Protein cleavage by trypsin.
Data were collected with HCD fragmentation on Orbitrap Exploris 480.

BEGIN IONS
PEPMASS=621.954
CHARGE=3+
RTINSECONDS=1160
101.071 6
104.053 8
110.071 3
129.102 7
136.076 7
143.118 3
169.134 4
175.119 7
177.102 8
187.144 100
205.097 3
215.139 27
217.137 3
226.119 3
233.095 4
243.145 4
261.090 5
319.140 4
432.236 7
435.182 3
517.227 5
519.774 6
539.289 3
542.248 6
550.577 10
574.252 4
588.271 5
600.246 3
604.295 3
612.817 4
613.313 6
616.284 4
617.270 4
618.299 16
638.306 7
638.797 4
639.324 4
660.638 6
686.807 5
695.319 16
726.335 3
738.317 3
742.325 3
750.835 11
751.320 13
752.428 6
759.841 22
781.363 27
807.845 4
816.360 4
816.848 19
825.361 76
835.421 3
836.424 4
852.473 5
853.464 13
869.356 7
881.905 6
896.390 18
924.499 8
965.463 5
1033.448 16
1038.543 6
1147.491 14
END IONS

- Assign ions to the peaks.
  {"imm(M)": 104.053, "imm(H)": 110.071, "imm(Y)": 136.076, "y1": 175.119, "a2": 187.144, "b2": 215.139, "internal-ME-CO": 233.095, "internal-NK": 243.145, "internal-ME": 261.090, "y3": 432.236, "y8 2+": 517.227, "b9 2+": 542.248, "y13 3+": 550.577, "y9 2+": 574.252, "y14 3+": 588.271, "precursor-NH3 3+": 616.284, "y5": 618.299, "y11-NH3 2+": 686.807, "y11 2+": 695.319, "y12-H2O 2+": 750.835, "y12-NH3 2+": 751.320, "y12 2+": 759.841, "y6": 781.363, "y13-H2O 2+": 816.360, "y13-NH3 2+": 816.848, "y13 2+": 825.361, "y14 2+": 881.905, "y7": 896.390, "y8": 1033.448, "y9": 1147.491}

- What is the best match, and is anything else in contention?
  TLMENKNHDYGEAWR
Conf.: confident, 99%